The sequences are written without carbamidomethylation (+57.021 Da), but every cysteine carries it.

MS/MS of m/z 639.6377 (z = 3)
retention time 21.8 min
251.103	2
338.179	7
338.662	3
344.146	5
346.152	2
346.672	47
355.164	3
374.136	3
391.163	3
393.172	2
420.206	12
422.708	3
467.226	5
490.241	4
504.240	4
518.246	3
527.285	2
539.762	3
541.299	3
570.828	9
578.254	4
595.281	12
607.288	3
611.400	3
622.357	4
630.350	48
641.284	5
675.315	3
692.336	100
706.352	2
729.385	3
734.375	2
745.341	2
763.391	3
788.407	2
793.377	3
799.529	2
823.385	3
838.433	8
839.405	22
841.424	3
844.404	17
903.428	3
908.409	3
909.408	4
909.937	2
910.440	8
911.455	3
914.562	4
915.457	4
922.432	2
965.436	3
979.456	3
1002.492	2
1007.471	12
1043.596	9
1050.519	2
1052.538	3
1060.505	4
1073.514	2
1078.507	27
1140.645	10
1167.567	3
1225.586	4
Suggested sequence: VGESKDIDYAFPQEYR (confidence 99%)
PTMs: none; Calculated mass: 1915.8952 Da; Mass error: -2.1 ppm; Share of listed intensity explained: 63%; Cleavages seen: 9 of 15; Protein: Trigger factor (tig, Q1DAT1); Protein positions: 209-224; Order not shown by the fragments: G2-I7, Y15-R16
Labelled peaks:
  338.179 y2
  344.146 internal DID
  346.672 y5^2+
  355.164 b4-18
  420.206 y6^2+
  422.708 b8^2+
  467.226 y3
  504.240 b9^2+
  539.762 b10^2+
  578.254 y4-17
  595.281 y4
  675.315 y5-17
  692.336 y5
  729.385 b7
  839.405 y6
  844.404 b8
  909.408 y15^2+
  910.440 y7
  1007.471 b9
  1050.519 a10
  1060.505 b10-18
  1073.514 y8
  1078.507 b10
  1225.586 b11

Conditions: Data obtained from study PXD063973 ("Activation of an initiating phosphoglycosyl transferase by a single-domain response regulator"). This sample is of Myxococcus xanthus DK 1622 origin. Sample conditions: strain: DK1622 background; material: cells. The digestion used trypsin. Fragmentation by HCD; spectra measured on Orbitrap Exploris 480.